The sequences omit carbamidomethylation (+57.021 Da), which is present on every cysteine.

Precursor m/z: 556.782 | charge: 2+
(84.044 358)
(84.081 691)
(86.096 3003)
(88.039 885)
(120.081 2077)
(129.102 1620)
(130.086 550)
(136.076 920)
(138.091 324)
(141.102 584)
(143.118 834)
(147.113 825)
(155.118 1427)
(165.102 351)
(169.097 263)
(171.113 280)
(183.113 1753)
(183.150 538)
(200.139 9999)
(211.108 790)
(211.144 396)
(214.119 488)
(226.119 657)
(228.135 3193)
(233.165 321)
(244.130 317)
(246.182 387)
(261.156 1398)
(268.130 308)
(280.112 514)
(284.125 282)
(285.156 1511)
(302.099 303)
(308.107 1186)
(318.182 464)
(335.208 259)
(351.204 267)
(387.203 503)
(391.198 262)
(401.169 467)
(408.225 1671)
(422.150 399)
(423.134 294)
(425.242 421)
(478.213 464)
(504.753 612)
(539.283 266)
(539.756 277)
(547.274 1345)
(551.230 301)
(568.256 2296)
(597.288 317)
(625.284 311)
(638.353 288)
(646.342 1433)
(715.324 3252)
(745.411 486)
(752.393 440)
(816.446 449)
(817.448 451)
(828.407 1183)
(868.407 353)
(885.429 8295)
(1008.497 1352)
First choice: NLGLFCFNK
Assignment confidence: 99%
Close rivals: none
Modifications: only the fixed ones
Formula: C51H77N13O13S
Calculated monoisotopic mass: 1111.5485 Da
Backbone bonds with an ion: 7 of 8
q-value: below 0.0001
Taxon: Pisum sativum
Residues whose order the peaks leave open: N1-L2
Labelled peaks: y1 147.113 | y2 261.156 | y3 408.225 | y4 568.256 | y5 715.324 | y6 828.407 | y7 885.429 | b2 228.135 | b3 285.156 | y1-H2O 129.102 | y1-NH3 130.086 | y2-NH3 244.130 | y3-NH3 391.198 | y4-NH3 551.230 | y7-NH3 868.407 | b2-NH3 211.108 | b3-NH3 268.130 | a2 200.139 | internal LG-CO 143.118 | internal LG 171.113 | internal FC-CO 280.112 | internal FC 308.107 | internal GLF 318.182 | internal CFN 422.150 | internal GLFC 478.213 | Imm-K-NH3 84.081 | Imm-L/I 86.096 | Imm-F 120.081

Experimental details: Sample: Lathyrus oleraceus. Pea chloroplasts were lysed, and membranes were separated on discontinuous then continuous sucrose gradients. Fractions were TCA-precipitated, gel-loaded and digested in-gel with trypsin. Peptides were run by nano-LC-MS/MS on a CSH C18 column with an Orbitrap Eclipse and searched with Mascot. The sample: material: chloroplast membrane fraction; extract: sucrose gradient membrane fraction, in-gel tryptic digest. The digest was prepared with trypsin. Instrument used: Orbitrap Eclipse.